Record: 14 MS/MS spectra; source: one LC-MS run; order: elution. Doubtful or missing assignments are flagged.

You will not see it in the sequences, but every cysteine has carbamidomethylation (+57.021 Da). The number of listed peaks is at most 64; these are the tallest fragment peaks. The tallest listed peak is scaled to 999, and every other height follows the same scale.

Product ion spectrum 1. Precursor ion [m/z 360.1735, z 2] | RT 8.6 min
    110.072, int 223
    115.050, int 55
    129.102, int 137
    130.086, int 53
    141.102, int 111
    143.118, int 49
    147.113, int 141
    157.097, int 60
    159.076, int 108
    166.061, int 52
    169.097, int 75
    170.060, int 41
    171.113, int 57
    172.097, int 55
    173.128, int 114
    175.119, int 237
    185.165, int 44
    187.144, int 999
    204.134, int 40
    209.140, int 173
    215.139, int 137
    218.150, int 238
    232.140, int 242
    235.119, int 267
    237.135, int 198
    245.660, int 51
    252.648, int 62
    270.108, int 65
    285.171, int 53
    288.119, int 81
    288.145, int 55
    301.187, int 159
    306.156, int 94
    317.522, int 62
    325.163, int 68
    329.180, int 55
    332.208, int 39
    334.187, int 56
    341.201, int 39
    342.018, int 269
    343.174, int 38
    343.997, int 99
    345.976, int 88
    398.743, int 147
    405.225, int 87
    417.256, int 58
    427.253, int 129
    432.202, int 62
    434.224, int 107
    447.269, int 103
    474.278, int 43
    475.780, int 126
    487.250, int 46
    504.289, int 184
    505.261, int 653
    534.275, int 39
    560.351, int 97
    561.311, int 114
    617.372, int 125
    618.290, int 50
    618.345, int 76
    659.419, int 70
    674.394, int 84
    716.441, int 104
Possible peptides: no confident match
Neutral mass: 718.332 Da

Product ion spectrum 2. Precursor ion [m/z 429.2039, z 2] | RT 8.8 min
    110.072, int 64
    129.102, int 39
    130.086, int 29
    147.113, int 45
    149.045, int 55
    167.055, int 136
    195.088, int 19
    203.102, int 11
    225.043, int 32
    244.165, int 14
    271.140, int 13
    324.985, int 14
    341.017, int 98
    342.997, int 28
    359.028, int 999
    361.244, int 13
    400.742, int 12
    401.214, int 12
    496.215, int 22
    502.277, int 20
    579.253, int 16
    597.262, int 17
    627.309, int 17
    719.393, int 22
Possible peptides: {"TEPEPER": "very low"}
Neutral mass: 856.393 Da
Explained peaks: 401.214: y3 +PER; 627.309: y5 +PE; 203.102: a2
Another precursor seems to contribute: HGSVDTLK, charge 2, m/z 428.73; its peaks: 147.113: y1; 195.088: b2; 361.244: y3; 496.215: b5; 597.262: b6; 719.393: y7

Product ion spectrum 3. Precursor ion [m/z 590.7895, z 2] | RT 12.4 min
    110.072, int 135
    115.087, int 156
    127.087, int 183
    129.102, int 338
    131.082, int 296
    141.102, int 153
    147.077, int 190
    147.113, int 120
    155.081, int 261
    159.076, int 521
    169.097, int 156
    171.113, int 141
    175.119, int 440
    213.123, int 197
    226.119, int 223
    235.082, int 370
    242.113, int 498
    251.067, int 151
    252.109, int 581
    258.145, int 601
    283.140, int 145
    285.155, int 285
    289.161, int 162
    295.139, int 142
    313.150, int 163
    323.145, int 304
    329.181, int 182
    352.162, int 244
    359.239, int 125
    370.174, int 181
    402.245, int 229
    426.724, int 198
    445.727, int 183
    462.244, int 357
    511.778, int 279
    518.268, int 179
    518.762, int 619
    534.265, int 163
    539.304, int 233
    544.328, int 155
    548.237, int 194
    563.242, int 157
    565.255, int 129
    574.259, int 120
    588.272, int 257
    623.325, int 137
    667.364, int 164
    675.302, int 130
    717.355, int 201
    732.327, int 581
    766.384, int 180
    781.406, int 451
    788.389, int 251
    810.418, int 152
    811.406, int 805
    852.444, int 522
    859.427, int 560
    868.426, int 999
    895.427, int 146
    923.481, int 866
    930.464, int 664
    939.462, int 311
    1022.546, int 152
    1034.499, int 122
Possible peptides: not identified
Neutral mass: 1179.564 Da
Several fragments fit a peptide of similar m/z: SAVAANQHLNR, charge 2, m/z 590.81; its peaks: 159.076: b2; 175.119: y1; 258.145: b3; 289.161: y2; 329.181: b4; 402.245: y3; 539.304: y4; 667.364: y5; 781.406: y6; 852.444: y7; 923.481: y8; 1022.546: y9

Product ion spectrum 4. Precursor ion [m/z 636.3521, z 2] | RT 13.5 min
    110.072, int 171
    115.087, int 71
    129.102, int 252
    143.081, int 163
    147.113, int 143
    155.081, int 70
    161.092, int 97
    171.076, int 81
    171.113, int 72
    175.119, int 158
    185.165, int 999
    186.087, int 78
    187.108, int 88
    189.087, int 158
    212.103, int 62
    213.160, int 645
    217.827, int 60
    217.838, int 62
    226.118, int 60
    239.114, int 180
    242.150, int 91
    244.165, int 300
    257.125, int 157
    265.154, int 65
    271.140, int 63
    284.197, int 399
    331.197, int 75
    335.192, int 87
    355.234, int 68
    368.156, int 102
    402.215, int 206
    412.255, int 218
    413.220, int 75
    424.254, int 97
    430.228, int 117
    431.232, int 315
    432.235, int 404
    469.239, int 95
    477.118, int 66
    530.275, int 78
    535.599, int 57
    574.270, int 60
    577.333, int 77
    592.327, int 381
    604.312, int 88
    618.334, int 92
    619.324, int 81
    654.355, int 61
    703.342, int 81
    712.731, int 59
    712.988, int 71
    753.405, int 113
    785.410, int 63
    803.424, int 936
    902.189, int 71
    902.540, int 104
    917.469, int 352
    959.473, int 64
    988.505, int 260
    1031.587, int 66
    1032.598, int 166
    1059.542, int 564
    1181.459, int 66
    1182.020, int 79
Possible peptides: unknown
Neutral mass: 1270.690 Da

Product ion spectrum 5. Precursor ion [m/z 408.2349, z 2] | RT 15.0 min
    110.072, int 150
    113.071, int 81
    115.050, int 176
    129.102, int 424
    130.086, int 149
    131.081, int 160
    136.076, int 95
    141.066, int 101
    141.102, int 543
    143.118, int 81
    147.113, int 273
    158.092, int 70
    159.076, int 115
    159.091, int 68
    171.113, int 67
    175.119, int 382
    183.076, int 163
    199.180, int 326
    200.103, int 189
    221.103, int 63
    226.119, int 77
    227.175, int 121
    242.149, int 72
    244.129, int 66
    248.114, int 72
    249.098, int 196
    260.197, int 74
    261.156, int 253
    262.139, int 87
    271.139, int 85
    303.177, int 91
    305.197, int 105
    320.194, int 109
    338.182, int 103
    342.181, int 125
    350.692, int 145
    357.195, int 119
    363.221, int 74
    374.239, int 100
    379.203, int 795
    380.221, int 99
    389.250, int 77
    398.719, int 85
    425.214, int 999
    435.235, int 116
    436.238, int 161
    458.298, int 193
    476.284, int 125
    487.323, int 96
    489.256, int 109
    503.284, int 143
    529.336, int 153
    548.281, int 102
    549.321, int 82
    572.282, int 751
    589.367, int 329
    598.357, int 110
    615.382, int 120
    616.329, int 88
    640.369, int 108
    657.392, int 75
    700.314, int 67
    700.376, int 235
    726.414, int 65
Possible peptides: {"GTQAPTIK": "fairly high"}
Modified residues: none
Molecular formula: C35H62N10O12
Intensity explained: 18%
Protein: Adenylate kinase (ADK1, A0A0F7SFP0)
Position in protein: 60-67
Neutral mass: 814.455 Da
Explained peaks: 147.113: y1 +K; 260.197: y2 +I; 458.298: y4 +PT; 529.336: y5 +A; 657.392: y6 +Q; 159.076: b2 +GT; 129.102: y1-H2O; 130.086: y1-NH3; 640.369: y6-NH3; 320.194: y6-H2O++; 141.066: b2-H2O; 131.081: a2

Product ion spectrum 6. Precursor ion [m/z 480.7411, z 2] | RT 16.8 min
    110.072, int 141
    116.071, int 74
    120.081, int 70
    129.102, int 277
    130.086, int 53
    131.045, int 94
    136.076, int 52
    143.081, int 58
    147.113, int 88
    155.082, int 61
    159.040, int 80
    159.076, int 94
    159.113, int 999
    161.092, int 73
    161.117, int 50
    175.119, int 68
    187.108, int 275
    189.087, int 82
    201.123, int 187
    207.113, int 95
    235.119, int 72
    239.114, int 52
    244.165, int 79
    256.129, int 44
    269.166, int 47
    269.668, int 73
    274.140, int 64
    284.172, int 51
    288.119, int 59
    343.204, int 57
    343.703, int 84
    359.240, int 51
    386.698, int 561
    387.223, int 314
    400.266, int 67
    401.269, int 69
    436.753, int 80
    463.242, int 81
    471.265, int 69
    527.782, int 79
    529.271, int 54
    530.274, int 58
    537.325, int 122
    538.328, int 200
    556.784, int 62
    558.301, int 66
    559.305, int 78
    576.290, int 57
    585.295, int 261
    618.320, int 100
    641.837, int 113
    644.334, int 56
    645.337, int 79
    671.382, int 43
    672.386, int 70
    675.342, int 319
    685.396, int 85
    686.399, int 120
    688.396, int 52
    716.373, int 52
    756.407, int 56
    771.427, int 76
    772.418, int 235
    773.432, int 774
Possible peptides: {"STPGGSDLAR": "fairly high"}
Modified residues: none
Molecular formula: C38H65N13O16
Intensity explained: 15%
Protein: Clathrin light chain (A0A0F7SLQ8)
Position in protein: 292-301
Neutral mass: 959.468 Da
Explained peaks: 175.119: y1 +R; 359.240: y3 +LA; 618.320: y6 +GSD; 675.342: y7 +G; 386.698: y8++ +P; 189.087: b2 +ST; 161.092: a2

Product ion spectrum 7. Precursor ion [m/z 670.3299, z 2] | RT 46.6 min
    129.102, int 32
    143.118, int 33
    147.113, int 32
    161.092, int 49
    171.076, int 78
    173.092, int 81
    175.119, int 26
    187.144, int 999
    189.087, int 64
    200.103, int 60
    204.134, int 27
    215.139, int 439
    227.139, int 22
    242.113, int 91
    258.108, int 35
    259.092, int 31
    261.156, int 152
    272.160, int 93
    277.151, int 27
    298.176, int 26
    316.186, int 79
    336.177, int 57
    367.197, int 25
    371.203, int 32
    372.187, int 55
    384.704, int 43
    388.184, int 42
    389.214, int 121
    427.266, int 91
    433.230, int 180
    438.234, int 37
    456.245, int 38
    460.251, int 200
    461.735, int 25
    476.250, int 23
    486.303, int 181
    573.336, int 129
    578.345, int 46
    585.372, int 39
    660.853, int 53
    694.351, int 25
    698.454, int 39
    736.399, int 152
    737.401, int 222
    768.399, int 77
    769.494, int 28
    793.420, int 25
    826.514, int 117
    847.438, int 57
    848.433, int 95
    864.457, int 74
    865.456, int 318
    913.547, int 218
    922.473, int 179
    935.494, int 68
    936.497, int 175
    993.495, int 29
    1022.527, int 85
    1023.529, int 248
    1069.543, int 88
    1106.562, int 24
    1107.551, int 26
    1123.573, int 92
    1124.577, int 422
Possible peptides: {"SGIHAVEVEAAQE": "low"}
Neutral mass: 1338.645 Da
Explained peaks: 694.351: b7; 793.420: b8 +V; 461.735: b9++ +E; 993.495: b10 +A; 258.108: y2-H2O; 259.092: y2-NH3
Another precursor seems to contribute: TLTSAQYLAQGGK, charge 2, m/z 669.36; its peaks: 147.113: y1; 204.134: y2; 215.139: b2; 261.156: y3; 316.186: b3; 389.214: y4; 460.251: y5; 573.336: y6; 736.399: y7; 864.457: y8; 935.494: y9; 1022.527: y10; 1123.573: y11

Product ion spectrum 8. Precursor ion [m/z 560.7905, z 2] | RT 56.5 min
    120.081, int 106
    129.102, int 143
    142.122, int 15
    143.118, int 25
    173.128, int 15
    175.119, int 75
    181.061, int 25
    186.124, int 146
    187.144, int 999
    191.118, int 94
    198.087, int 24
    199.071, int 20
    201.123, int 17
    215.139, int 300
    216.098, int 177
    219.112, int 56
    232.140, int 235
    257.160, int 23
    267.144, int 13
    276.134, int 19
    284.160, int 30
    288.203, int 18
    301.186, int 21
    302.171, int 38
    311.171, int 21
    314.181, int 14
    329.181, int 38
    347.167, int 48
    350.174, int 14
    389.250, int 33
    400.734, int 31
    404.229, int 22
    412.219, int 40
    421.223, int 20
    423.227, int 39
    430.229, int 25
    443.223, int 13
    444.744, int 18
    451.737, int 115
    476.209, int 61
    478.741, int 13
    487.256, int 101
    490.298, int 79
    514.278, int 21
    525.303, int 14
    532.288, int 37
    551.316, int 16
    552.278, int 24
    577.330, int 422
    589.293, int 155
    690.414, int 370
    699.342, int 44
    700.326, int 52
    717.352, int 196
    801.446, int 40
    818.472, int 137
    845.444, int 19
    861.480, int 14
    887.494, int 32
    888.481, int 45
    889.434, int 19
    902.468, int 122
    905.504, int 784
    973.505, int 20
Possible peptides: no peptide assigned
Neutral mass: 1119.566 Da
Several fragments fit a peptide of similar m/z: TLSQLSTTLR, charge 2, m/z 560.32; its peaks: 175.119: y1; 215.139: b2; 288.203: y2; 302.171: b3; 389.250: y3; 430.229: b4; 490.298: y4; 577.330: y5; 690.414: y6; 818.472: y7; 905.504: y8

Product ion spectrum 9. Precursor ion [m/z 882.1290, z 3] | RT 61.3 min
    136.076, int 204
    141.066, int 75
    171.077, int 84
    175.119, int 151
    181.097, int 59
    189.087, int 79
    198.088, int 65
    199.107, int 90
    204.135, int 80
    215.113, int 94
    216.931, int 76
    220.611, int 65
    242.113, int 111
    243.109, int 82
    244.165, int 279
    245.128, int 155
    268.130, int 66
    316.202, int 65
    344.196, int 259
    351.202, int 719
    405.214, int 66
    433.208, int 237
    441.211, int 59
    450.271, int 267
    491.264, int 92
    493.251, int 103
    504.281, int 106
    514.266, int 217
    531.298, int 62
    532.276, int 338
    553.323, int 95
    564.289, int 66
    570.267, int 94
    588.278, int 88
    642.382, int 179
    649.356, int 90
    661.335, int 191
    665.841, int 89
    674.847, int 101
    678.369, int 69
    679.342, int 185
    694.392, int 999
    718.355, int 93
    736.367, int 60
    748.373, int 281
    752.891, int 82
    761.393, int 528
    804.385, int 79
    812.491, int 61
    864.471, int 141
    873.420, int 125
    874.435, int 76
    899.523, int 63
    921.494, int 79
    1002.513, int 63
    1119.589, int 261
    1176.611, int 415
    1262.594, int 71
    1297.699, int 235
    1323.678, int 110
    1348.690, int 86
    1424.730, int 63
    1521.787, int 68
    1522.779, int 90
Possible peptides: no peptide assigned
Neutral mass: 2643.365 Da

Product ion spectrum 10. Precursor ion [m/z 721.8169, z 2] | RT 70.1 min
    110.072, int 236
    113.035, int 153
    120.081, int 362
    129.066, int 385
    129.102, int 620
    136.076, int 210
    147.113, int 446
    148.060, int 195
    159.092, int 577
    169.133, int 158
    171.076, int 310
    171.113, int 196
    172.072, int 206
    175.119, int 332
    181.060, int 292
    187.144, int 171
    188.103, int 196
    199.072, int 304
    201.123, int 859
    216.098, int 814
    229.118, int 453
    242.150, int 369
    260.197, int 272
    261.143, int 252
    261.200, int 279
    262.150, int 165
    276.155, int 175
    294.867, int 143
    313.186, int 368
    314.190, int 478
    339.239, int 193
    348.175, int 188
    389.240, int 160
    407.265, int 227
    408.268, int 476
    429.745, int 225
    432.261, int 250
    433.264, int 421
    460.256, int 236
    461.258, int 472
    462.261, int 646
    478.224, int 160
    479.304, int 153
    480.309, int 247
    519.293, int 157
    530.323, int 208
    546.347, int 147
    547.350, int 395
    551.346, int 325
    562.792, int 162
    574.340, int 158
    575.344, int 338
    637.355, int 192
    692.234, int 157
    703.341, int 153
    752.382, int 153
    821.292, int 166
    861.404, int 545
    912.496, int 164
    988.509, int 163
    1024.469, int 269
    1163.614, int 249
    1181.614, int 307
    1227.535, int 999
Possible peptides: no confident match
Neutral mass: 1441.619 Da

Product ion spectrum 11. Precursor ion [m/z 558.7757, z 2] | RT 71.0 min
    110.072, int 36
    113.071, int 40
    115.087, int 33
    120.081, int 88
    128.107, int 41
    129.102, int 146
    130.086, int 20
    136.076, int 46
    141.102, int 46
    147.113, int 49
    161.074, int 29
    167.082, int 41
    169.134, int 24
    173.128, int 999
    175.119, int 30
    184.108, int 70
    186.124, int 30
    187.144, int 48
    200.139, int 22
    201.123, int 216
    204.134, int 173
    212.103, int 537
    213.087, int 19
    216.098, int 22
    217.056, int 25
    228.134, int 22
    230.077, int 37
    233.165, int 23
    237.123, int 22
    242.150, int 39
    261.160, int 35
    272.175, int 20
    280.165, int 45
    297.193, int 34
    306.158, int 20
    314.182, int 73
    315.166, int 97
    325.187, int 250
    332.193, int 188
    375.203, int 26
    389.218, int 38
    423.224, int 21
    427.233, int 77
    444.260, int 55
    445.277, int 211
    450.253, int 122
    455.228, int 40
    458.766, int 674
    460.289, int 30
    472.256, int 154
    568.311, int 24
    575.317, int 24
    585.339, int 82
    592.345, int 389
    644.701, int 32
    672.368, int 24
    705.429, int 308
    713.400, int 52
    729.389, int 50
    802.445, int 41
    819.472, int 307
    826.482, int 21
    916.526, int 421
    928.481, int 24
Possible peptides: no reliable match
Neutral mass: 1115.537 Da
Several fragments fit a peptide of similar m/z: TVPNIFIQGK, charge 2, m/z 558.82; its peaks: 147.113: y1; 201.123: b2; 204.134: y2; 332.193: y3; 445.277: y4; 592.345: y5; 672.368: b6; 705.429: y6; 819.472: y7; 916.526: y8

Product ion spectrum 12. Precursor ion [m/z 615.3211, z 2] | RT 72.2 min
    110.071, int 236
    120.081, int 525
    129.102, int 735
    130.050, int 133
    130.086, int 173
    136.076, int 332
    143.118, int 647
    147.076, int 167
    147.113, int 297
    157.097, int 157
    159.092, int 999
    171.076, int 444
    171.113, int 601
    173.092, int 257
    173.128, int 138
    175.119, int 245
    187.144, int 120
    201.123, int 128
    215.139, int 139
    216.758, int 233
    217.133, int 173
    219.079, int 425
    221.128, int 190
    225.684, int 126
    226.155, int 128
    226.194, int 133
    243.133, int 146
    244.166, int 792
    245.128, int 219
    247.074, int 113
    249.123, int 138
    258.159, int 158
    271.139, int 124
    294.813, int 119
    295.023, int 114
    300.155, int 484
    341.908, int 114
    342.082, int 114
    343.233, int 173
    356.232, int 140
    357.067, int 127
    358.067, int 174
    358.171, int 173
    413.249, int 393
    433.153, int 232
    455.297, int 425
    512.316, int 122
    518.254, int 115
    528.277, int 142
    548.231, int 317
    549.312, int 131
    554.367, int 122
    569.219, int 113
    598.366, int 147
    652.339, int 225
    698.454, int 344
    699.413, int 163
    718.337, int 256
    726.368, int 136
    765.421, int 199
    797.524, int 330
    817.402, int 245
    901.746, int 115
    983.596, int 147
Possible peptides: {"GLELVGLK[GG]DGD": "low"}
Neutral mass: 1228.628 Da
Explained peaks: 548.231: y4; 718.337: y6 +GL; 817.402: y7 +V; 171.113: b2 +GL; 300.155: b3 +E; 143.118: a2

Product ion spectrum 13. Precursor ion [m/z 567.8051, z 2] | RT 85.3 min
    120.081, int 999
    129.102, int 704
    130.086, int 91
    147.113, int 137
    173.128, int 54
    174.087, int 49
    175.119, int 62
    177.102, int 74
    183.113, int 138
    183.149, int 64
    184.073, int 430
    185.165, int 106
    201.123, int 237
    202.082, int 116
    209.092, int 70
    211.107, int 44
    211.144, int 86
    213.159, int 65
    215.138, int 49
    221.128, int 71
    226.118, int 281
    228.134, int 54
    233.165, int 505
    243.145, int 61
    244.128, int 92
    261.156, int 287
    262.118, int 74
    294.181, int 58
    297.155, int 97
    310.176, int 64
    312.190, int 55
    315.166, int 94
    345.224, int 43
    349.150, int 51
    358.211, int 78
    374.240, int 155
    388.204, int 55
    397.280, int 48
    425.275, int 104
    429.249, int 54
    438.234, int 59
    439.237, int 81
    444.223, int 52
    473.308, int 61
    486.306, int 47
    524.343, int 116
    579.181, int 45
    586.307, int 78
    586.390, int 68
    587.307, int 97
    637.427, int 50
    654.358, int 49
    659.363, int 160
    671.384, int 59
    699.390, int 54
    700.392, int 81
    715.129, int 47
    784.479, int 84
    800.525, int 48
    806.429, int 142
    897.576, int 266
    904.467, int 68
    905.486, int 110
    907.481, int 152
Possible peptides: {"GGITFWQGLR": "medium"}
Neutral mass: 1133.596 Da
Explained peaks: 175.119: y1 +R; 345.224: y3 +GL; 659.363: y5 +WQ; 806.429: y6 +F; 907.481: y7 +T; 228.134: b3 +GGI; 120.081: F immonium

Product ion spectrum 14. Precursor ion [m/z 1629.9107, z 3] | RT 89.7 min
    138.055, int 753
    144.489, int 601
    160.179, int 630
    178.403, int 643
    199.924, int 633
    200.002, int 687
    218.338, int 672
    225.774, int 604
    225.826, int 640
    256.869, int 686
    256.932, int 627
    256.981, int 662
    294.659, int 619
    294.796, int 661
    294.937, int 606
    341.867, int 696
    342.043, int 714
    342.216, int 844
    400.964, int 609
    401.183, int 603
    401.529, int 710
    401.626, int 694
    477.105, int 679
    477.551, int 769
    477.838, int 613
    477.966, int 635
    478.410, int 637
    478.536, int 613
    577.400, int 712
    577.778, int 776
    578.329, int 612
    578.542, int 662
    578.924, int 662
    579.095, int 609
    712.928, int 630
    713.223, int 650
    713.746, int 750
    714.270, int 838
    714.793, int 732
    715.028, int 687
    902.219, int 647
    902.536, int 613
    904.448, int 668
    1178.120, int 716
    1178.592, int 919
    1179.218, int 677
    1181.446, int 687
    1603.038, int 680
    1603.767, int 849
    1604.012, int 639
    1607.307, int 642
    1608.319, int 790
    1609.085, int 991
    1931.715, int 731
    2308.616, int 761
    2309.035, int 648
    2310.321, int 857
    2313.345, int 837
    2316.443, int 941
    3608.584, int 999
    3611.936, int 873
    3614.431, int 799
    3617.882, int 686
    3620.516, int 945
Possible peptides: none found
Neutral mass: 4886.710 Da

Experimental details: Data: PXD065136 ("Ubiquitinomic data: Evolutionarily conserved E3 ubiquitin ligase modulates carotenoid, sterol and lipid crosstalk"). The sample was obtained from Phaffia rhodozyma. Sample details: strain: CBS 6938; material: cells; time: 12 h culture; extract: K-ε-GG ubiquitin remnant peptide enrichment. The digestion used trypsin. The peptide ions were fragmented by HCD; the mass spectrometer was Q Exactive HF-X.